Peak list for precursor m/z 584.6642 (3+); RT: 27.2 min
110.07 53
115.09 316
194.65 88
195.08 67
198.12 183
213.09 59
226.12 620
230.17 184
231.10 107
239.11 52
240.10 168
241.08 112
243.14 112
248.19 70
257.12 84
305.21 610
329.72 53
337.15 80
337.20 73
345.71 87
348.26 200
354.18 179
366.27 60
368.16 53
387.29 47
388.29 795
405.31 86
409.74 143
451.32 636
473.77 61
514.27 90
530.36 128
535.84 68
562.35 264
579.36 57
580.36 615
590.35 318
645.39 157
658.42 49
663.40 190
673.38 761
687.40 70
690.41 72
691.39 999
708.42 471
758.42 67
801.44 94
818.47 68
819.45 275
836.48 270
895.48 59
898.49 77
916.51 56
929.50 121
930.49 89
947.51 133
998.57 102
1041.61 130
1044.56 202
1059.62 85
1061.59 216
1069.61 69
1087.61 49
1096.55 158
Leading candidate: EEK(+304.21)PQQQEK(+304.21) 99%
Modified residues: a TMTpro tag on K3 and a TMTpro tag on K9; Chemical formula: C63[13C]14H128N16[15N]4O25; Explained intensity: 65%; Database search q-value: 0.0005; Taxon: Rattus norvegicus; Measured neutral mass: 1750.971 Da
Identified fragments: y1 = 451.32; y2 = 580.36; y3 = 708.42; y4 = 836.48; y6 = 1061.59; b3 = 691.39; b5 = 916.51; b6 = 1044.56; y2-H2O = 562.35; y3-H2O = 690.41; y3-H2O++ = 345.71; y4-H2O = 818.47; y4-NH3 = 819.45; y4-H2O++ = 409.74; y5-NH3 = 947.51; y5-H2O++ = 473.77; b2-H2O = 241.08; b3-H2O = 673.38; b3-H2O++ = 337.20; b5-H2O = 898.49; b6-NH3++ = 514.27; a2 = 231.10; a3 = 663.40; int(PQ-CO) = 198.12; int(PQ) = 226.12; int(QQ) = 257.12; int(PQQ) = 354.18; int(K(+304.21)P) = 530.36; int(K(+304.21)PQ) = 658.42; whole tag = 305.21

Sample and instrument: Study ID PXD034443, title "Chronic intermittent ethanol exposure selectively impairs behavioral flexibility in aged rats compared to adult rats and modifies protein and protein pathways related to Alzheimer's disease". The material is from Rattus norvegicus. The sample: material: hippocampus; time: aged (70 weeks old at start); extract: phosphopeptide enrichment; tmt mix: ethanol gavage and water gavage rats; fraction: 5. Digested with trypsin. Spectrometer: Q Exactive HF.